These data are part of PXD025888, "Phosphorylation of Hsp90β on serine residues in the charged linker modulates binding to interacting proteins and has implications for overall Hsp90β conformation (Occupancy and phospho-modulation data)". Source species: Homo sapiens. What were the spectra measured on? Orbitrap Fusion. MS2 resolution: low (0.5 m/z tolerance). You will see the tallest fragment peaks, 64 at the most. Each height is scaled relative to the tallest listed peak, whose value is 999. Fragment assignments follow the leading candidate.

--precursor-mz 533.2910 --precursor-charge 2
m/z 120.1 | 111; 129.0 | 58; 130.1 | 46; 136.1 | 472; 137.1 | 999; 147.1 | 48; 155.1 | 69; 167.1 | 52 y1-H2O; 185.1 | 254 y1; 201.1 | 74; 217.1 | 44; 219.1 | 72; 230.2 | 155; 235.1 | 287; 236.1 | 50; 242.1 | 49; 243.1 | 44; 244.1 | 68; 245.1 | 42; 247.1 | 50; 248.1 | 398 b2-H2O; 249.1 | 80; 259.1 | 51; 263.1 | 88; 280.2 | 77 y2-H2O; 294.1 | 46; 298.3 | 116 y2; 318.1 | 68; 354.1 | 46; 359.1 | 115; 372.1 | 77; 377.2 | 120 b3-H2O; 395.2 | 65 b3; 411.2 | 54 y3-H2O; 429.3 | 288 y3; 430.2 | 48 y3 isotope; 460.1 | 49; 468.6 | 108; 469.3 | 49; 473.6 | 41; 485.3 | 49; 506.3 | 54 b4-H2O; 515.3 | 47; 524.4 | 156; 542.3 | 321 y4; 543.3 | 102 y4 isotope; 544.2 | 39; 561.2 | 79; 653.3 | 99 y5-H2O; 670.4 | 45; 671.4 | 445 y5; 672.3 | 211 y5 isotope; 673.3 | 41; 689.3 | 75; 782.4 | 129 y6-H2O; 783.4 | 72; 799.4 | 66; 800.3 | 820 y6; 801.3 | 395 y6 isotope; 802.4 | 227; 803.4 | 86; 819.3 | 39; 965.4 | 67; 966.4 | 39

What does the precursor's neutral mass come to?
Using (m/z − 1.00728) × 2, the mass is 1064.567 Da.

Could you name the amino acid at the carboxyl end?
R, that is, arginine.

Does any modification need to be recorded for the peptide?
Yes, it carries a heavy SILAC label on K2 and a heavy SILAC label on R8.

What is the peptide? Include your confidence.
  EK[Label:13C(6)15N(2)]EELMLR[Label:13C(6)15N(4)] [99%]

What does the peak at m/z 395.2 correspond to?
Identity of m/z 395.2: b3 - the first 3 residues (EKE), charge 1+.